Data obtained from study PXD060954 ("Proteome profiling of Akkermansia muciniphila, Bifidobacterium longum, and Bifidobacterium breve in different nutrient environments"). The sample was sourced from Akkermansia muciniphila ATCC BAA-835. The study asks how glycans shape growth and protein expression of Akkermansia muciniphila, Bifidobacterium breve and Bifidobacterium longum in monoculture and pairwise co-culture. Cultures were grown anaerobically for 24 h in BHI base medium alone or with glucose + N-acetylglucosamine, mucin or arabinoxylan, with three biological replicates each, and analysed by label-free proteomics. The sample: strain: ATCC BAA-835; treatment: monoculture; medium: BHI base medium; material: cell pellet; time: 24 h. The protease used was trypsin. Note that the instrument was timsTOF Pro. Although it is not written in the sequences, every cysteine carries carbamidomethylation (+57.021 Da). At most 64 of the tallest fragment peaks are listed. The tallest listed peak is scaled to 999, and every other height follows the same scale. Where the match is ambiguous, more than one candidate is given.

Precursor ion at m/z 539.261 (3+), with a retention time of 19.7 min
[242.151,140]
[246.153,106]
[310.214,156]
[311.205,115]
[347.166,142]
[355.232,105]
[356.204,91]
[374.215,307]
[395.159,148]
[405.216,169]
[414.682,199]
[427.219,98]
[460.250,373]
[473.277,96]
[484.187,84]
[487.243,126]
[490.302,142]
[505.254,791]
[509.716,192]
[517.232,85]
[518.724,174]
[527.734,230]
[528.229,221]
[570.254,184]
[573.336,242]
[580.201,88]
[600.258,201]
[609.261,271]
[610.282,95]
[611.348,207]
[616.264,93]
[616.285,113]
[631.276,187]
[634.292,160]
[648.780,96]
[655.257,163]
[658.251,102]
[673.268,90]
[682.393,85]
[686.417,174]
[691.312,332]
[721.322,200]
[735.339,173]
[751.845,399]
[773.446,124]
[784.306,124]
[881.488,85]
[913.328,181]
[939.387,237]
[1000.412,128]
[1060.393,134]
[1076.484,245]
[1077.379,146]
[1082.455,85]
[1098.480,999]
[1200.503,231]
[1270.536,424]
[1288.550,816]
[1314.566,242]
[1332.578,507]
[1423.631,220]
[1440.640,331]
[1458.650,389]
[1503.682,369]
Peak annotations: [(242.151, "internal GIA"), (246.153, "y2"), (355.232, "b4"), (356.204, "y3-H2O"), (374.215, "y3"), (487.243, "y4-H2O"), (505.254, "y4"), (616.285, "y5-H2O"), (631.276, "y10^2"), (634.292, "y5"), (735.339, "y6"), (751.845, "y13^2"), (1098.480, "y9"), (1314.566, "y11-H2O"), (1332.578, "y11"), (1423.631, "b13-H2O")]
Possible sequences:
- LGIAYPEITEMQAR with an aluminium ion in place of three protons (+23.958 Da) (unlocalised) (90%)
Protein match: Pyruvate, phosphate dikinase (Amuc_1974, B2UNS1)
Measured neutral mass: 1614.761 Da